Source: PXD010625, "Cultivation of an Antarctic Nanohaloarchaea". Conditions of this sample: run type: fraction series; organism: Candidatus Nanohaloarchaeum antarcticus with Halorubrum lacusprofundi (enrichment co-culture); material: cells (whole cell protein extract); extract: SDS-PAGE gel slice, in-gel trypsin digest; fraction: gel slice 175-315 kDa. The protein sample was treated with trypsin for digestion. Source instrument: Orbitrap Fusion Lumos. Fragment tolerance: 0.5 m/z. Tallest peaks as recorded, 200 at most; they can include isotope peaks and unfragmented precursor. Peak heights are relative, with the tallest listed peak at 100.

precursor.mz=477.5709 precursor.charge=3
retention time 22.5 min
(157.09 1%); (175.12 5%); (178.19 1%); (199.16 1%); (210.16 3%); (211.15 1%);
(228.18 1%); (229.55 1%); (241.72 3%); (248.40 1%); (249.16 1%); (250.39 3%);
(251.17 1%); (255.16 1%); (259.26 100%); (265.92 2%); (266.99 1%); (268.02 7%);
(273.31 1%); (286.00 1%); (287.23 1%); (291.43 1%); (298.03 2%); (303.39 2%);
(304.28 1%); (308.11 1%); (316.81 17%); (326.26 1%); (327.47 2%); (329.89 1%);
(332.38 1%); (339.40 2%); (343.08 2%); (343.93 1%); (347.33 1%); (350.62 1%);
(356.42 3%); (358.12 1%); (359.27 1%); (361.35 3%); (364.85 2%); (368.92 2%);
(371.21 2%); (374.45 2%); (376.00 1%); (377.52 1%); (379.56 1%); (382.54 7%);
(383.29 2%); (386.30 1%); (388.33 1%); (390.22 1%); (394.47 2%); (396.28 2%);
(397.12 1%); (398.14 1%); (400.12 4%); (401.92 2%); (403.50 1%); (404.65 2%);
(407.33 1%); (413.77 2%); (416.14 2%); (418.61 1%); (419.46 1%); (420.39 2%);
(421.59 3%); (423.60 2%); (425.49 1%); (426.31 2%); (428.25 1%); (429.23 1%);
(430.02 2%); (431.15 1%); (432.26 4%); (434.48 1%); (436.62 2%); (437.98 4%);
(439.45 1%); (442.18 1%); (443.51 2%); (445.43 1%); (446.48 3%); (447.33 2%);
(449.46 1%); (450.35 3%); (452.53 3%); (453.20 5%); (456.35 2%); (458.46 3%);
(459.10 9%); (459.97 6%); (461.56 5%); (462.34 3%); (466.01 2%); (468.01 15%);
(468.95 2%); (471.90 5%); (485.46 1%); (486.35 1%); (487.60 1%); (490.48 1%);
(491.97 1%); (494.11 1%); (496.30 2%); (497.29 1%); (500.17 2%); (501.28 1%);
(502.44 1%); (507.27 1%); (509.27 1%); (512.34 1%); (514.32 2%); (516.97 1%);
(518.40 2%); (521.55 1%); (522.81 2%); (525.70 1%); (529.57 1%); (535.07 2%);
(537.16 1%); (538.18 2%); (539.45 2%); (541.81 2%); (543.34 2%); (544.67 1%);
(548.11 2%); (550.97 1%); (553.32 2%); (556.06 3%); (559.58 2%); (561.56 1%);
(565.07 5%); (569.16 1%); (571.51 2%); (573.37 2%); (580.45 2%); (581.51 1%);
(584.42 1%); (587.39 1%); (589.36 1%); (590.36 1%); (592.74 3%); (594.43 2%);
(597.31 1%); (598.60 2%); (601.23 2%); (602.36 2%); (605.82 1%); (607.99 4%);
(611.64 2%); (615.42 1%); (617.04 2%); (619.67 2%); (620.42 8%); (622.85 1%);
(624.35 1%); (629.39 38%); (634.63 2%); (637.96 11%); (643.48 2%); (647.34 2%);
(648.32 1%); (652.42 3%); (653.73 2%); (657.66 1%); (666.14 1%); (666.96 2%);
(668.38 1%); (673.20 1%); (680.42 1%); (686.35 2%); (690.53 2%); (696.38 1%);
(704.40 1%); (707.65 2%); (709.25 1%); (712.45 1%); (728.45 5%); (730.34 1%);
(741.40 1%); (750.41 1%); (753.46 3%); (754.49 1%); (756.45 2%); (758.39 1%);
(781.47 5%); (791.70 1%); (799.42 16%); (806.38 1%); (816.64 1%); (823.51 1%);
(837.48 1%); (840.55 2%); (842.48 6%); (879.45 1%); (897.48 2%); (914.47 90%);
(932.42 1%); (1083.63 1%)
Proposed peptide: GVEERLDDARDR, probability 0.99
Modified residues: none
Formula: C56H95N21O23
Monoisotopic mass: 1429.6910 Da
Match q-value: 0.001
Observed mass: 1429.691 Da
Peak labels: 175.12: y1 | 259.26: y4^2 | 316.81: y5^2 | 637.96: y10^2 | 799.42: b7 | 914.47: b8